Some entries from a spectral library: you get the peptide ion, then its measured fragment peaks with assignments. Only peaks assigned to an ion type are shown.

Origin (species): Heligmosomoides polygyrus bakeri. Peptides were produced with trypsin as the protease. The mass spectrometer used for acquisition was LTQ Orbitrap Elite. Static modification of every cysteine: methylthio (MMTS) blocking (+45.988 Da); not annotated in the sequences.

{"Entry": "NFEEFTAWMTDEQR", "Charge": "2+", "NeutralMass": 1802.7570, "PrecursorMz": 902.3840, "productMz": [102.054,120.080,234.124,245.095,249.124,259.092,262.119,277.119,303.178,374.134,388.154,391.162,406.164,432.221,492.210,503.179,520.205,547.249,639.280,648.296,667.274,750.307,768.321,779.336,821.344,839.355,965.415,1036.452,1137.500,1284.569,1395.601,1413.612,1542.655], "ab": [6,17,91,11,6,17,86,11,16,11,6,62,21,20,7,10,40,17,5,42,8,8,7,68,11,6,100,72,79,55,5,39,30], "ann": ["immonium E","immonium F","a2","b2-17","int. FT","int. EE","b2","int. FE","y2","b3-17","int. FEE-18","b3","int. FEE","y3","a4","b4-17","b4","y4","a5","y5","b5","b6-18","b6","y6","b7-18","b7","y7","y8","y9","y10","y11-18","y11","y12"]}
Posterior probability: 99%